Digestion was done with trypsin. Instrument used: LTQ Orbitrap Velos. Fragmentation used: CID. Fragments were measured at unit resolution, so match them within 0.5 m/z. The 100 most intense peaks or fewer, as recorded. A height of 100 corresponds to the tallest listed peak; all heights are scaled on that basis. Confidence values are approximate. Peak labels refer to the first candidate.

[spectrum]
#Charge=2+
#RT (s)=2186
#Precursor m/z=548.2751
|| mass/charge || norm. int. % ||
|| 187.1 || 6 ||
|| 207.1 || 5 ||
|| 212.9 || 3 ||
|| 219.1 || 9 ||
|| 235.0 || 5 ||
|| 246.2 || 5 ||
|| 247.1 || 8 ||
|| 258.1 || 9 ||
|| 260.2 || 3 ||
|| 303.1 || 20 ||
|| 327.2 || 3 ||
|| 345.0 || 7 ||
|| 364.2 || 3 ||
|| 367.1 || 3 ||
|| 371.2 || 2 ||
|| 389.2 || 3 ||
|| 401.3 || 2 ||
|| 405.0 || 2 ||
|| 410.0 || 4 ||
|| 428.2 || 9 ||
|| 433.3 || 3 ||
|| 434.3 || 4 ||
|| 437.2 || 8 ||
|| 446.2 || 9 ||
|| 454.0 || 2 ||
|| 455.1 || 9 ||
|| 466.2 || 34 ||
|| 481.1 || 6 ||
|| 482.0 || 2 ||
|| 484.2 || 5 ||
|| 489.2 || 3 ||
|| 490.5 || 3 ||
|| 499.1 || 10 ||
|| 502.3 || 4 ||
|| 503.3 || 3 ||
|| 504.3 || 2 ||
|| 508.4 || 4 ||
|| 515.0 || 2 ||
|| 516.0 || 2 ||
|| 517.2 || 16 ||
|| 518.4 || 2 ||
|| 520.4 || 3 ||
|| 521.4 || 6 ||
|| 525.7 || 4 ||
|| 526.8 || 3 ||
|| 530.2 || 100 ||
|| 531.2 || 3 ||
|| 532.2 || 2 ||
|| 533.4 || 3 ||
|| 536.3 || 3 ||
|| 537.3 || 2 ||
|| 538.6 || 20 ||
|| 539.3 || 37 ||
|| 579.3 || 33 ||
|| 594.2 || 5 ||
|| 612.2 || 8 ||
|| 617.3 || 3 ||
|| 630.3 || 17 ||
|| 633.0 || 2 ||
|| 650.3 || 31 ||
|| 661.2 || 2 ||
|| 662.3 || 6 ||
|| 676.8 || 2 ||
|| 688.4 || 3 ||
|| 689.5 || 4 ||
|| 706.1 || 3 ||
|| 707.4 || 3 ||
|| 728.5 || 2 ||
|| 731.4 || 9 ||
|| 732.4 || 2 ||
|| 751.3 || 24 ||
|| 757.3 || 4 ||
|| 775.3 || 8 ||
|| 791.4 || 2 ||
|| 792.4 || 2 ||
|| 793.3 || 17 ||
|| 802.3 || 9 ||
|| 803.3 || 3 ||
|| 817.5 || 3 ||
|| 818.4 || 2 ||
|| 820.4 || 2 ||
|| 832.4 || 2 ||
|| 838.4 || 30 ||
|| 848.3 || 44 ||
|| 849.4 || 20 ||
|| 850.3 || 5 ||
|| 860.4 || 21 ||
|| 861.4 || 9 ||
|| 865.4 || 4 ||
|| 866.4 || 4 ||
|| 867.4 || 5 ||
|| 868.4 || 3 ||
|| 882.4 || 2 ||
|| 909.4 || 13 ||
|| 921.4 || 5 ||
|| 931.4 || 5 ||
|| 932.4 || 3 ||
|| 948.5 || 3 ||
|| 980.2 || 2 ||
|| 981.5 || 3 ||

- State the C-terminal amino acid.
  R (arginine).

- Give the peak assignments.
  246.2 is y(2) +AR; 303.1 is y(3) +G; 466.2 is y(4) +Y; 579.3 is y(5) +I; 650.3 is y(6) +A; 751.3 is y(7) +T; 838.4 is y(8) +S; 909.4 is y(9) +A; 455.1 is y(9)^2; 187.1 is b(2) +DA; 258.1 is b(3) +A; 345.0 is b(4) +S; 446.2 is b(5) +T; 517.2 is b(6) +A; 630.3 is b(7) +I; 793.3 is b(8) +Y; 921.4 is b(10) +GA; 820.4 is y(8)-H2O; 327.2 is b(4)-H2O; 499.1 is b(6)-H2O; 612.2 is b(7)-H2O; 775.3 is b(8)-H2O; 832.4 is b(9)-H2O; 539.3 is precursor-H2O^2

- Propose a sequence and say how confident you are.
  DAASTAIYGAR
Match confidence: near certain

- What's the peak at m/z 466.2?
  m/z 466.2 is labelled y(4), which refers to the last 4 residues (YGAR), charge 1+.

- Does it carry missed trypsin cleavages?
  None were missed.

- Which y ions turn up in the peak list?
  y2, y3, y4, y5, y6, y7, y8 and y9.

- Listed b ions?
  b2, b3, b4, b5, b6, b7, b8 and b10.